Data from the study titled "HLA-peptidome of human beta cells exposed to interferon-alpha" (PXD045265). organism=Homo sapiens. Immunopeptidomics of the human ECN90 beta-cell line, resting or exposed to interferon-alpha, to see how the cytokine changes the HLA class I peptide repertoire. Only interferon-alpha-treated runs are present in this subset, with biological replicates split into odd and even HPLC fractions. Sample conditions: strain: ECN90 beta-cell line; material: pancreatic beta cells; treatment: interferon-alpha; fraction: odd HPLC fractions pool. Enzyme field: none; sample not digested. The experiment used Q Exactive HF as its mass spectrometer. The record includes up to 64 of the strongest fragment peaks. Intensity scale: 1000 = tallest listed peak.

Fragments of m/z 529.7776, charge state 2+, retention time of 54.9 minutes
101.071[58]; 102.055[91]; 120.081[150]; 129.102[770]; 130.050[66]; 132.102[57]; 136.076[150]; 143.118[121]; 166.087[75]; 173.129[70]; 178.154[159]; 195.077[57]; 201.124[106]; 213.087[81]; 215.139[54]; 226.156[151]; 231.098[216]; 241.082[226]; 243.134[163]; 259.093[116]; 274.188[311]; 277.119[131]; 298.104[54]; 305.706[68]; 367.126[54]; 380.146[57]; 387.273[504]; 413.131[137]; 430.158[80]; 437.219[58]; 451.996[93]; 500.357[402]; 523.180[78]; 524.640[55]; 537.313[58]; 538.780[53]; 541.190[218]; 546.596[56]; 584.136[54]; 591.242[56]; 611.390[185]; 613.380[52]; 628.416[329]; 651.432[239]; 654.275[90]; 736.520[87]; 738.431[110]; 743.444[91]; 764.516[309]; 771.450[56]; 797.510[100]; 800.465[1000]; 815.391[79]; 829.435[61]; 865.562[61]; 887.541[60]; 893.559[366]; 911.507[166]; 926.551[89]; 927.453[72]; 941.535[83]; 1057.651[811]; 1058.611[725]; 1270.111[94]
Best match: EEGDQILRV (confidence 0.99)
PTMs: none
Formula: C44H75N13O17
Monoisotopic mass: 1057.5404 Da
Intensity explained: 38%
Backbone bonds with an ion: 6 of 8
Protein: Tight junction protein 1 (TJP1, Q07157)
Residues: 462-470
Taxon: Homo sapiens
What each peak is:
800.465	y7
387.273	y3
500.357	y4
628.416	y5
274.188	y2
241.082	b2-H2O
541.190	b5-H2O
231.098	a2
611.390	y5-NH3
413.131	b4-H2O
259.093	b2
102.055	a1
743.444	y6
654.275	b6-H2O
430.158	int. EGDQ
101.071	Imm-Q
298.104	b3-H2O